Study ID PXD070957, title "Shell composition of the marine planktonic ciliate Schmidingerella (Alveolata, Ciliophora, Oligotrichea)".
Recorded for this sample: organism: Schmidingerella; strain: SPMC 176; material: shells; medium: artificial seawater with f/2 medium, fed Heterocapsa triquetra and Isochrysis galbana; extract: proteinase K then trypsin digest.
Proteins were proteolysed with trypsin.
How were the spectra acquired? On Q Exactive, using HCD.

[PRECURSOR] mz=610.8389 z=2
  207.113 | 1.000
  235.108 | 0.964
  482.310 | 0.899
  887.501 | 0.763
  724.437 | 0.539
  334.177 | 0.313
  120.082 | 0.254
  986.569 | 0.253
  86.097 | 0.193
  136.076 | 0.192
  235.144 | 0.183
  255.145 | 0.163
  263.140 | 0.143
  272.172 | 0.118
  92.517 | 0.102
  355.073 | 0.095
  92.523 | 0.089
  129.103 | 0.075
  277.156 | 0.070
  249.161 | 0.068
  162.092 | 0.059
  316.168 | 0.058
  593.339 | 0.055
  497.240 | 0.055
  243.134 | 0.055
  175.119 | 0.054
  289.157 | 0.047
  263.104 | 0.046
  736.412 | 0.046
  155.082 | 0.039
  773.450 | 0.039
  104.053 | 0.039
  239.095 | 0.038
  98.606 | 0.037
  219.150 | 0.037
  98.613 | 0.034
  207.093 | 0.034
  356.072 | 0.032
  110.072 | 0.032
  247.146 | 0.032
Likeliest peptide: SFVYLEPLPR
Posterior probability: 99%
Modified residues: none | Precursor mass error: +2.6 ppm | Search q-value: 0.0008 | Specificity: one end was not made by the enzyme | Order not fixed by the main ion series: S1-F2, L5-E6, P7-L8
Fragment assignments: {"175.119": "y1", "272.172": "y2", "482.310": "y4", "724.437": "y6", "887.501": "y7", "986.569": "y8", "235.108": "b2", "334.177": "b3", "497.240": "b4", "255.145": "y2-NH3", "593.339": "y5-H2O", "316.168": "b3-H2O", "207.113": "a2", "219.150": "int(FV-CO)", "235.144": "int(VY-CO)", "243.134": "int(LE)", "247.146": "int(FV)", "249.161": "int(YL-CO)", "263.140": "int(VY)", "277.156": "int(YL)", "86.097": "immonium L/I", "120.082": "immonium F", "136.076": "immonium Y"}